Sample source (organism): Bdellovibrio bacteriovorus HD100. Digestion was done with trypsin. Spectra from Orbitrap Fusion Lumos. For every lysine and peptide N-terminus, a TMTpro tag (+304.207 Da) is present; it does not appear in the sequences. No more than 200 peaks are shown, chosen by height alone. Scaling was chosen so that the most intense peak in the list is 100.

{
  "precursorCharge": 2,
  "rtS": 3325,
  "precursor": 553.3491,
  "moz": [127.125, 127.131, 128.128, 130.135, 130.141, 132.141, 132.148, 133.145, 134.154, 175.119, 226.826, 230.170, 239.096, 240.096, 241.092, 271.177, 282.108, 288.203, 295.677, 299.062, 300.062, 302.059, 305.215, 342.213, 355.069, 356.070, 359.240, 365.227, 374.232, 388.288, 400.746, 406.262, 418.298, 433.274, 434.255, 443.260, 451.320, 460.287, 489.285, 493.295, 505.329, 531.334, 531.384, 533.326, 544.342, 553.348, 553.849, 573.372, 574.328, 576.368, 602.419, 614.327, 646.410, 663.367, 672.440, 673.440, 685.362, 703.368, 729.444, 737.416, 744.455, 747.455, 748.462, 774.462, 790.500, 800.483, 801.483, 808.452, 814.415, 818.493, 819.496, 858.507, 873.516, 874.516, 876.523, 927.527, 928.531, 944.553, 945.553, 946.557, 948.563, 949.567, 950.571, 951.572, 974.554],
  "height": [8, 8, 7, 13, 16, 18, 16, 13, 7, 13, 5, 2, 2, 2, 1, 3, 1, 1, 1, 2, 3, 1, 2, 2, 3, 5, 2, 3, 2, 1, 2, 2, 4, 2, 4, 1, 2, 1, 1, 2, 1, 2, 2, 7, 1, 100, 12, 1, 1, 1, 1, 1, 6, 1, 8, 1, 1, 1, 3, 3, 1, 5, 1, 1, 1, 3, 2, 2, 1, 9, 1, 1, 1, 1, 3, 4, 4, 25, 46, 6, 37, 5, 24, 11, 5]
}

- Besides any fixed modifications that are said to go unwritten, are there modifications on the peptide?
  No reportable modification.

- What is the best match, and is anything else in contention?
  EVITAIR - firm

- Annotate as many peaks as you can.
  553.348: parent^2, 132.141: reporter ion, 132.148: reporter ion, 130.141: reporter ion, 130.135: reporter ion, 133.145: reporter ion, 175.119: y1, 553.849: parent^2+i, 818.493: b5, 127.125: reporter ion, 127.131: reporter ion, 672.440: y6, 533.326: b2, 134.154: reporter ion, 128.128: reporter ion, 646.410: b3, 747.455: b4, 434.255: b1, 729.444: b4-18, 800.483: b5-18, 271.177: y2-17, 342.213: y3-17, 359.240: y3, 406.262: a1, 305.215: cleaved tag, 801.483: b5-18+i, 544.342: parent-18^2, 288.203: y2, 790.500: a5, 573.372: y5, 443.260: y4-17, 819.496: b5+i, 673.440: y6+i, 505.329: a2, 460.287: y4, 748.462: b4+i

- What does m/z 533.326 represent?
  It is b2 at m/z 533.326: the first 2 residues (EV), charge 1+.

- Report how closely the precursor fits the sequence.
  Using the theoretical m/z of 553.3487, one obtains an error of +0.8 ppm.